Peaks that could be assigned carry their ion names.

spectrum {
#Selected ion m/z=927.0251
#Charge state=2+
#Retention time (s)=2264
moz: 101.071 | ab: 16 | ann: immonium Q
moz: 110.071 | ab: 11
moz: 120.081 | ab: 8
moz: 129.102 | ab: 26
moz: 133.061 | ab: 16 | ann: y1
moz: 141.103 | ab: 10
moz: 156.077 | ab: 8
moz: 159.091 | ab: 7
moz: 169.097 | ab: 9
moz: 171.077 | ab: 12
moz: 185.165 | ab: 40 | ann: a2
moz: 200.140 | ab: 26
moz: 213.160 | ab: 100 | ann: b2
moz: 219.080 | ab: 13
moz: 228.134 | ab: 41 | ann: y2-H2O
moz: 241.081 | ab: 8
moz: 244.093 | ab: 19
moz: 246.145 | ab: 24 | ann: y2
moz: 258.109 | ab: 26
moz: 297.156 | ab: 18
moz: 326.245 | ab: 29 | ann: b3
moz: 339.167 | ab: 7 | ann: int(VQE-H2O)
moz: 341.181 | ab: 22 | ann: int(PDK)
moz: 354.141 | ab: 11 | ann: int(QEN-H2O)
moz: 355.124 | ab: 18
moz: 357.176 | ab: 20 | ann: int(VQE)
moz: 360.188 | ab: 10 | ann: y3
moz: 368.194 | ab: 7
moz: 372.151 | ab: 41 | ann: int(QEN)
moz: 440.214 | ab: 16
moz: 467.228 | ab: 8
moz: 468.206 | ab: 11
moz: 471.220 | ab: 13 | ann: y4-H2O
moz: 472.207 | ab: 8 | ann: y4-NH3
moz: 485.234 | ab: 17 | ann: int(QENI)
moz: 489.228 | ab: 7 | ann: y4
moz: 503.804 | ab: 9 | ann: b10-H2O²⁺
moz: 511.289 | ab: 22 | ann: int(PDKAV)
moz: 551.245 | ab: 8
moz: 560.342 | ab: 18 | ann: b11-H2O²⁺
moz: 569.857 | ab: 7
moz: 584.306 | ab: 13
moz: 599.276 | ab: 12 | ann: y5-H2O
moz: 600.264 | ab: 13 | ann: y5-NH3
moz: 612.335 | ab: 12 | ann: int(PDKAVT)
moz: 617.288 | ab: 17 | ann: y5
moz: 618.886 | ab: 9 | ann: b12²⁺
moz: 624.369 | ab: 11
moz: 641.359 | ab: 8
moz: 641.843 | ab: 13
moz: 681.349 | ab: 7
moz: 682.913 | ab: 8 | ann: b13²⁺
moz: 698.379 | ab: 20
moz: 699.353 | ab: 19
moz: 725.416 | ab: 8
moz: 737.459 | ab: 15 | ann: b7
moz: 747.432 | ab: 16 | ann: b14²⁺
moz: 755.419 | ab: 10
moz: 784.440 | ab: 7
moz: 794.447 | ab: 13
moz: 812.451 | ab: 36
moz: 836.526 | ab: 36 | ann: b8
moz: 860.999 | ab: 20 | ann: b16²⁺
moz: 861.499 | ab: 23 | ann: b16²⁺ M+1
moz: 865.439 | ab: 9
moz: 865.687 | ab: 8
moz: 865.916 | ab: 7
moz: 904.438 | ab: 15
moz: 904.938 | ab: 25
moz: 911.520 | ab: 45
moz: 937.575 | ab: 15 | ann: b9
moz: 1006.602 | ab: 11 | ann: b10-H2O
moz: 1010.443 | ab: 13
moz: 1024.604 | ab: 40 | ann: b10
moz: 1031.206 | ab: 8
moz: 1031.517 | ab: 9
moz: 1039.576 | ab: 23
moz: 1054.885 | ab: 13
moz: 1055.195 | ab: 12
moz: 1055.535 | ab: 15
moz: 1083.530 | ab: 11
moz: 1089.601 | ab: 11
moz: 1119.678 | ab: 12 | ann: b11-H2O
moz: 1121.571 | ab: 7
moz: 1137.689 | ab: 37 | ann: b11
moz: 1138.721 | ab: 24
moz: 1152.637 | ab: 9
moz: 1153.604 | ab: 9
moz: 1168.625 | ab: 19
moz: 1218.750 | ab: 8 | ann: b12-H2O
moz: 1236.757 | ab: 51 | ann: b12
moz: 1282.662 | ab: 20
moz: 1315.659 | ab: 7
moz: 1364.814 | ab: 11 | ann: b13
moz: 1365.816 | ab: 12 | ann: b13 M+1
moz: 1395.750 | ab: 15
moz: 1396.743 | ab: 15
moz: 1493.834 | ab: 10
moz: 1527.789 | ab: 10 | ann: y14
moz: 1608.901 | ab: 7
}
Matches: {"LVLPDKAVTSLVQENIN": "confident, 99%"}
Modifications: none | Chemical formula: C82H141N21O27 | Error: +2.7 ppm | Explained intensity: 51% | Backbone bonds with an ion: 12 of 16 | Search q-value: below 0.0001 | Protein: DUF3472 domain-containing protein (Amuc_1603, B2ULN6) | Species: Akkermansia muciniphila | Observed mass: 1852.036 Da

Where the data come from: Sample organism: Akkermansia muciniphila ATCC BAA-835. The digesting enzyme was trypsin. Mass spectrometer: Orbitrap Exploris 480. Fragmentation method: HCD.